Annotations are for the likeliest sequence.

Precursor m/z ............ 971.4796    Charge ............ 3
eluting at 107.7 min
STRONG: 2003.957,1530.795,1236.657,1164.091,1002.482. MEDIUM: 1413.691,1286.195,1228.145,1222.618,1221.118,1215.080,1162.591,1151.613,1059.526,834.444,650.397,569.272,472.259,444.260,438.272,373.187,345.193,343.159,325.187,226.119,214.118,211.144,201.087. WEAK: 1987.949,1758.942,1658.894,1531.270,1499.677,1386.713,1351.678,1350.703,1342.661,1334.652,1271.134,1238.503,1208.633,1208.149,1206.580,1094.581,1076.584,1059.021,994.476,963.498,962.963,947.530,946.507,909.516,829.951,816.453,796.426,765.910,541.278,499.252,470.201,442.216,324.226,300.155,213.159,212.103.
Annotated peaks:
y7 816.453
y17 2003.957
y17++ 1002.482
y18++ 1059.021
y20++ 1164.091
y21++ 1221.118
b3 226.119
b4 373.187
b5 472.259
b8 796.426
b9 909.516
y8-NH3 946.507
b6-NH3 569.272
a4 345.193
a5 444.260
internal GEL 300.155
internal PLI 324.226
internal NPL 325.187
internal NPLI 438.272
y18++ 13C 1059.526
Putative peptide: GPAFVNPLIPENAEEEELFKQGELNK [probable]
Elemental formula: C131H202N32O43; Calculated mass: 2911.4604 Da; Error: -14.9 ppm; Observed mass: 2911.417 Da; Residues whose order the peaks leave open: G1-A3, P7-L8, P10-F19, K20-K26

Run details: The sample derives from Cricetulus griseus. The enzyme used for digestion was trypsin. Mass spectrometer: Orbitrap Eclipse. Fragmentation method: HCD.